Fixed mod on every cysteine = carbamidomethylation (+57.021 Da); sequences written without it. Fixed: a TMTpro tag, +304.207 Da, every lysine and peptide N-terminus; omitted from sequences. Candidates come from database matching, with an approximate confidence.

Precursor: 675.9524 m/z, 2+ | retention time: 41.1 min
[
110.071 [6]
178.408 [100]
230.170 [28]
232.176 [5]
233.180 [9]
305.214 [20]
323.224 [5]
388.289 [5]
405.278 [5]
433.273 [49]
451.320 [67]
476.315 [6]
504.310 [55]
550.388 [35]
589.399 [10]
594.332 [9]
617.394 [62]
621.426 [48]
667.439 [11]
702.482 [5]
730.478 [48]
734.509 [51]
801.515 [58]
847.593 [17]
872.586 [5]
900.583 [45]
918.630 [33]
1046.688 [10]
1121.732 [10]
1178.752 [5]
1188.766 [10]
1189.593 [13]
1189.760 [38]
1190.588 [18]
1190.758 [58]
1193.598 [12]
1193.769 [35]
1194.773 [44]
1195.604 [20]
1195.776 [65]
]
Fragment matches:
- y1 +K, 451.320
- y2 +V, 550.388
- y3 +A, 621.426
- y4 +L, 734.509
- y5 +I, 847.593
- y6 +A, 918.630
- b1 +Q, 433.273
- b2 +A, 504.310
- b3 +I, 617.394
- b4 +L, 730.478
- b5 +A, 801.515
- b6 +V, 900.583
- a1, 405.278
- a2, 476.315
- a3, 589.399
- a4, 702.482
- a6, 872.586
- parent-NH3++, 667.439
- whole tag, 305.214
Interpretation: QAILAVK
Certainty: tentative
Lower-ranked matches: QALLAVK, tentative
These differ only by I and L, which have the same mass.
Neutral mass: 1349.890 Da

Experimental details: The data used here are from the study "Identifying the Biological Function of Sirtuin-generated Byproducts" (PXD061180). The origin of the sample is Homo sapiens. Conditions of this sample: strain: HCT116; material: cell lysate; extract: soluble fraction after 48-58 °C heat gradient; multiplexed treatments: water control, O-acetyl-ADP-ribose, ADP-ribose, nicotinamide, NAD, AMP (1 mM each). The proteins underwent trypsin digestion. Acquisition details: instrument Orbitrap Fusion Lumos, fragmentation HCD.